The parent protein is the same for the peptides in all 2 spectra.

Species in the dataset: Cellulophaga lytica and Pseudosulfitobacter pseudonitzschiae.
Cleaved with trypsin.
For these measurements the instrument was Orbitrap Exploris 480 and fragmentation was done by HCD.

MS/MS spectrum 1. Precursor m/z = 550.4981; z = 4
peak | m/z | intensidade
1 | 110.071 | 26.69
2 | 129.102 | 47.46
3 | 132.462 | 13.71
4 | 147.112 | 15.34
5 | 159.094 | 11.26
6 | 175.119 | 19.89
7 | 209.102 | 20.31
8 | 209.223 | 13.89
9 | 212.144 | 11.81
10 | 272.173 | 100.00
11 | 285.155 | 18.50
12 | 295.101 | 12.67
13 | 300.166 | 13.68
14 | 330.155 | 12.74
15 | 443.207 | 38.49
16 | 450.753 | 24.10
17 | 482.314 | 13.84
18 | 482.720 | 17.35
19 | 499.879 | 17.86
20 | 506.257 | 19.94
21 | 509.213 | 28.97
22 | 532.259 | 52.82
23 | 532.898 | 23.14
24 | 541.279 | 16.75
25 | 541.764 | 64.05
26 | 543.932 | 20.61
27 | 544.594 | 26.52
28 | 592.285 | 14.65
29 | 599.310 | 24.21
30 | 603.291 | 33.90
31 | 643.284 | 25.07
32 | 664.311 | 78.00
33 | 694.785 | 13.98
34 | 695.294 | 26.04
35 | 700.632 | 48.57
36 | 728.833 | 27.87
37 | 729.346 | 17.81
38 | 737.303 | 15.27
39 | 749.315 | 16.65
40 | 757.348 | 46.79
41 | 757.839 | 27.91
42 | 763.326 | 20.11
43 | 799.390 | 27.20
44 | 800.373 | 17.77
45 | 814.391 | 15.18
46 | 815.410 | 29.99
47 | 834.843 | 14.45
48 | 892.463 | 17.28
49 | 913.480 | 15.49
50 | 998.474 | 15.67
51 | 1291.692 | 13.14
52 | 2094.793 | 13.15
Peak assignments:
175.12	y1 +R
272.17	y2 +P
532.26	y4 +ME
603.29	y5 +A
592.29	y10(2+)
664.31	y12(2+) +GS
443.21	y12(3+)
728.83	y13(2+) +E
757.35	y14(2+) +G
643.28	y17(3+) +HNY
482.72	y17(4+)
700.63	y19(3+) +GD
694.79	b13(2+)
763.33	b14(2+) +H
509.21	b14(3+)
532.90	b15(3+) +A
129.10	a2
209.10	int(HA)
110.07	imm H
Proposed peptides:
* VGDHNYGEGSSREHAAMEPR, probability 0.99

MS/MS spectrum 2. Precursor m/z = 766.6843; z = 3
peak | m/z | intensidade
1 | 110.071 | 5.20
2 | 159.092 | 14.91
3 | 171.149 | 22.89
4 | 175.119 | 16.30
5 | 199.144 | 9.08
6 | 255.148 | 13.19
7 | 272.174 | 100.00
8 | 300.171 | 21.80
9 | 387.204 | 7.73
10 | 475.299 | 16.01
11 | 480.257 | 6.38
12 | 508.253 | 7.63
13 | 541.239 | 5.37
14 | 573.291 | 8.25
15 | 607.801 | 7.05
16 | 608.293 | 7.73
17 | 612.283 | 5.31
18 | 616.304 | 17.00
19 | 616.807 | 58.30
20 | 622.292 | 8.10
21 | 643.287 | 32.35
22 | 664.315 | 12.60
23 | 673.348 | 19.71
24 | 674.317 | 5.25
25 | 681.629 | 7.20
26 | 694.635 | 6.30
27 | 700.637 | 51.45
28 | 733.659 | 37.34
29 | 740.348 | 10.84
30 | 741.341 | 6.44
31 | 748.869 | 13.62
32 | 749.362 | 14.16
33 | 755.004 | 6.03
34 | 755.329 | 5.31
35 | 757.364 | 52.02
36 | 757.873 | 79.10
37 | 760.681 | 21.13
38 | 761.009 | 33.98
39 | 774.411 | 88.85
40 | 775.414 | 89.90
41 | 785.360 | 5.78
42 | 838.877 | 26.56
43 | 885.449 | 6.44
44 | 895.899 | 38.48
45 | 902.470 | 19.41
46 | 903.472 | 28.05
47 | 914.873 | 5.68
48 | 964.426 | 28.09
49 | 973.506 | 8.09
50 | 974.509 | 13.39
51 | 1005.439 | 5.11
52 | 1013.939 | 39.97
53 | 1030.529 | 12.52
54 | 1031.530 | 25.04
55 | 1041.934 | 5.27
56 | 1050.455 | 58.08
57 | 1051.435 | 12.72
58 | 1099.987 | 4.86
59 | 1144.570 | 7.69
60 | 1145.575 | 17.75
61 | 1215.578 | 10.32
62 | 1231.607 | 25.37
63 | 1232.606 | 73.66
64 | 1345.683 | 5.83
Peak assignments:
175.12	y1 +R
272.17	y2 +P
664.32	y12(2+)
838.88	y15(2+) +YGE
895.90	y16(2+) +N
964.43	y17(2+) +H
681.63	y18(3+) +D
1050.46	y19(2+) +G
700.64	y19(3+)
1099.99	y20(2+) +V
733.66	y20(3+)
199.14	b2 +VV
508.25	b5 +GDH
622.29	b6 +N
785.36	b7 +Y
1013.94	b19(2+)
255.15	y2-NH3
1041.93	y19-NH3(2+)
1005.44	b19-NH3(2+)
171.15	a2
480.26	a5
757.36	a7
760.68	prec-H2O(3+)
761.01	prec-NH3(3+)
110.07	imm H
Proposed peptides:
* VVGDHNYGEGSSREHAAMEPR, probability 0.99

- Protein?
  Aconitate hydratase A (Celly_0466, F0R9H9, Cellulophaga lytica).

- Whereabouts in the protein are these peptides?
  VVGDHNYGEGSSREHAAMEPR (633-653), VGDHNYGEGSSREHAAMEPR (634-653).

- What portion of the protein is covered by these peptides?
  3% coverage, from 21 of 755 residues.